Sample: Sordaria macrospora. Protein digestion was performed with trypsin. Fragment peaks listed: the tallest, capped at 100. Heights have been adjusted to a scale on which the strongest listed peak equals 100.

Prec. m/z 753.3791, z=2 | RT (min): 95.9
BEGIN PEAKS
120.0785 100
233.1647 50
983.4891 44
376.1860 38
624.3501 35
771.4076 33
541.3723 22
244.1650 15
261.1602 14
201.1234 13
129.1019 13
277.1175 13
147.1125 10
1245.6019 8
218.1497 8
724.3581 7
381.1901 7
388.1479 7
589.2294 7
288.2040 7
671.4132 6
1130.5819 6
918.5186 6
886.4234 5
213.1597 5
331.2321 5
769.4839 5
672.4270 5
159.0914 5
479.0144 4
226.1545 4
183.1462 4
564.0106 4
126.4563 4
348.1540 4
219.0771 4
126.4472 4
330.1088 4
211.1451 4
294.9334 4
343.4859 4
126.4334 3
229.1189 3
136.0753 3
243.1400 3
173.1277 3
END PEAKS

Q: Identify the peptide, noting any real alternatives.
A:
1. FIDFPDFPPWPK (very high, 99%)

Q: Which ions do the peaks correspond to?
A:
120.0785 Imm-F
233.1647 a2
983.4891 y8
376.1860 b3
624.3501 y5
771.4076 y6
244.1650 y2
261.1602 b2
201.1234 internal ID-CO
129.1019 y1-H2O
147.1125 y1
1245.6019 y10
381.1901 internal PPW
1130.5819 y9
159.0914 Imm-W
226.1545 y2-H2O
229.1189 internal ID